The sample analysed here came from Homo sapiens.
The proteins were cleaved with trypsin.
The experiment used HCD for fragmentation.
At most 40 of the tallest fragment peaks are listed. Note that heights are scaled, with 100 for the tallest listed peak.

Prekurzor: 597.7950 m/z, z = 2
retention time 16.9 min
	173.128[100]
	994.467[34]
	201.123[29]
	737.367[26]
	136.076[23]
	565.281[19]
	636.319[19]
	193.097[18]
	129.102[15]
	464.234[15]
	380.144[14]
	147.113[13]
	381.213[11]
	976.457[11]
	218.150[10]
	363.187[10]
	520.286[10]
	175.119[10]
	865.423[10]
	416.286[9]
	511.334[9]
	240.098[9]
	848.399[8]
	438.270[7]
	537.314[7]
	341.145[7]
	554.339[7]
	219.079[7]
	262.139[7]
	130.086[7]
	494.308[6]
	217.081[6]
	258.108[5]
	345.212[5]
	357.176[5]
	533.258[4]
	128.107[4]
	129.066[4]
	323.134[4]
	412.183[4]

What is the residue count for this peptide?
Peptide length = 11 residues.

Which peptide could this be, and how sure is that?
TVEQTATTTN(+0.98)K 0.99

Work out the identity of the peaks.
y1-18 at 129.10 | y1-17 at 130.09 | y1 at 147.11 | a2 at 173.13 | b2 at 201.12 | TN(+0.98) internal at 217.08 | EQ-18 internal at 240.10 | EQ internal at 258.11 | y2 at 262.14 | VEQ internal at 357.18 | y3 at 363.19 | y4 at 464.23 | y5 at 565.28 | y6 at 636.32 | y7 at 737.37 | y8-17 at 848.40 | y8 at 865.42 | y9-18 at 976.46 | y9 at 994.47

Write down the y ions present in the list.
y1, y2, y3, y4, y5, y6, y7, y8 and y9.

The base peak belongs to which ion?
m/z 173.128 is assigned as a2, that is, the first 2 residues (TV), charge 1+, minus CO.